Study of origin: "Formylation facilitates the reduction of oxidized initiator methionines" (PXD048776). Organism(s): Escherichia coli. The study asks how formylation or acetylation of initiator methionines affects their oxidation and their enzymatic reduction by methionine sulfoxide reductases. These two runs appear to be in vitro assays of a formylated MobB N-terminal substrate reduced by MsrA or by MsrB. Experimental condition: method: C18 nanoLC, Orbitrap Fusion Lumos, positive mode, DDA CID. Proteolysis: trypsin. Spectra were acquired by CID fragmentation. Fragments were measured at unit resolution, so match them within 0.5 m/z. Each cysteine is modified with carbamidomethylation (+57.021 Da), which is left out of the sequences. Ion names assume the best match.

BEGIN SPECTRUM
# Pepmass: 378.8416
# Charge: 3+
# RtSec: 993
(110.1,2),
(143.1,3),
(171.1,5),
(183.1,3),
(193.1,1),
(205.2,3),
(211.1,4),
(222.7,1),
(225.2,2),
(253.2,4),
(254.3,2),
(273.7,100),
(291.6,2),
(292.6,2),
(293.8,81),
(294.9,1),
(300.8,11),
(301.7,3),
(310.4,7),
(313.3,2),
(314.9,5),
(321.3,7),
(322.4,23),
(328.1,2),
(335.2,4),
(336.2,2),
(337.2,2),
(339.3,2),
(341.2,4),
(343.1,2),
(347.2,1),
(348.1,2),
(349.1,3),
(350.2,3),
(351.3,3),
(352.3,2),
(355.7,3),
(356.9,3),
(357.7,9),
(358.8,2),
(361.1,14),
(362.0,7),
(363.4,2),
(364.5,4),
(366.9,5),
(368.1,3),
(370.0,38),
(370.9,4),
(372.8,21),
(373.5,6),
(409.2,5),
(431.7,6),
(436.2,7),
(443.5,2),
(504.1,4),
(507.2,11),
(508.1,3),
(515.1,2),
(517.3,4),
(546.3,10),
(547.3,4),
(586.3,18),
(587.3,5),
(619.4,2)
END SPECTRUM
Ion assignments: 321.3 y3 | 436.2 y4 | 507.2 y5 | 372.8 parent-H2O+++ | 508.1 y5 M+1
Ranking:
- TM(ox)HEIADSSK [strong]
Modified residues: oxidation on M2
Calculated mass: 1133.5023 Da
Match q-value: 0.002
Source protein: Methyl-accepting chemotaxis protein II (tar, P07017)
Species: Escherichia coli